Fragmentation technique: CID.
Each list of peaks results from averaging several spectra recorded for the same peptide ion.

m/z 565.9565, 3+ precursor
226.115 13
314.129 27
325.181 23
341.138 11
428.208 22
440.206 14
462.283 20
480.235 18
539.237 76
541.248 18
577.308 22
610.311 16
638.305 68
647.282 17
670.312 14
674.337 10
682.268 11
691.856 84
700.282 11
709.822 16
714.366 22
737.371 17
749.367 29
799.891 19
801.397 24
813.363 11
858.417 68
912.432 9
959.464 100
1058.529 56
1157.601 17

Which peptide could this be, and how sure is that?
PTDPQVVTGSHDTTIK (prob. 99%)

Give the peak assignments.
y(4)+ (462.283) | y(5)+ (577.308) | y(6)+ (714.366) | y(7)+ (801.397) | y(8)+ (858.417) | y(9)+ (959.464) | y(9)++ (480.235) | y(10)+ (1058.529) | y(11)+ (1157.601) | y(13)++ (691.856) | y(14)++ (749.367) | y(15)++ (799.891) | b(3)+ (314.129) | b(5)+ (539.237) | b(6)+ (638.305) | b(7)+ (737.371) | b(14)-H2O++ (709.822) | a(6)+ (610.311) | internal PQ (226.115) | internal PQV (325.181) | internal DPQ (341.138) | internal DPQV (440.206)